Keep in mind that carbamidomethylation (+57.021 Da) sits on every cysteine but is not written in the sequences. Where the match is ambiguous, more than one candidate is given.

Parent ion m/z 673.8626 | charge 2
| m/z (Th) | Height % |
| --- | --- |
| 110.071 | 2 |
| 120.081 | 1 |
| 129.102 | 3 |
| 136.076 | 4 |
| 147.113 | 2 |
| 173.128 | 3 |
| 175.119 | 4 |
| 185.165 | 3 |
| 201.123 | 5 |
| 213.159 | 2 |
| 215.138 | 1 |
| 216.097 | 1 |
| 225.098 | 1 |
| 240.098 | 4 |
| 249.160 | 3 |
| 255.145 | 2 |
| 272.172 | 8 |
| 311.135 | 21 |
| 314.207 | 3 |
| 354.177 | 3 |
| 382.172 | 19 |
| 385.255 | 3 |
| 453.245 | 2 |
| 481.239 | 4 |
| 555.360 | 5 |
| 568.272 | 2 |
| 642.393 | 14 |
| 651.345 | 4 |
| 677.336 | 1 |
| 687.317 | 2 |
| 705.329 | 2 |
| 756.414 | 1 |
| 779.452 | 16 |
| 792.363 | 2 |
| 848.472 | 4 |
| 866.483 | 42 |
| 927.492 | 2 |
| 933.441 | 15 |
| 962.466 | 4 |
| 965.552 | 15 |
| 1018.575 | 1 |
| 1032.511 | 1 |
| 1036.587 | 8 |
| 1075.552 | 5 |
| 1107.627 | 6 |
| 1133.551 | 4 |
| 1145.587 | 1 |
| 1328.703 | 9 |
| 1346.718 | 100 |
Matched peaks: 1346.718 precursor | 866.483 y8 | 311.135 b3 | 382.172 b4 | 779.452 y7 | 965.552 y9 | 642.393 y6 | 1036.587 y10 | 272.172 y2 | 1107.627 y11 | 555.360 y5 | 1075.552 b11 | 962.466 b10 | 481.239 b5 | 240.098 b2 | 848.472 y8-H2O | 175.119 y1 | 354.177 a4 | 385.255 y3 | 255.145 y2-NH3 | 110.071 immonium H | 792.363 b8 | 705.329 b7 | 687.317 b7-H2O | 453.245 a5 | 568.272 b6 | 225.098 int. SH | 677.336 a7 | 1018.575 y10-H2O
Peptide call: [-17.0265]-QQAAVSHSGLLPR
Chance of being right: 99%
Molecular formula: C58H95N19O18; Calculated monoisotopic mass: 1345.7102 Da; Precursor error: +0.3 ppm; Measured neutral mass: 1345.711 Da; Order not fixed by the main ion series: Q1-Q2, G9-L10

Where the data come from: Sample: Nicotiana benthamiana. Conditions of this sample: material: leaf nuclear fractions and isolated Cajal bodies; extract: fluorescence-activated sorted nuclei and particles, crosslink reversed; method: label-free, Orbitrap Exploris 480, top20 HCD; pooled peak list. Digestion of the proteins employed trypsin. The peak lists were processed by MaxQuant, which moves fragments of known charge to their 1+ m/z.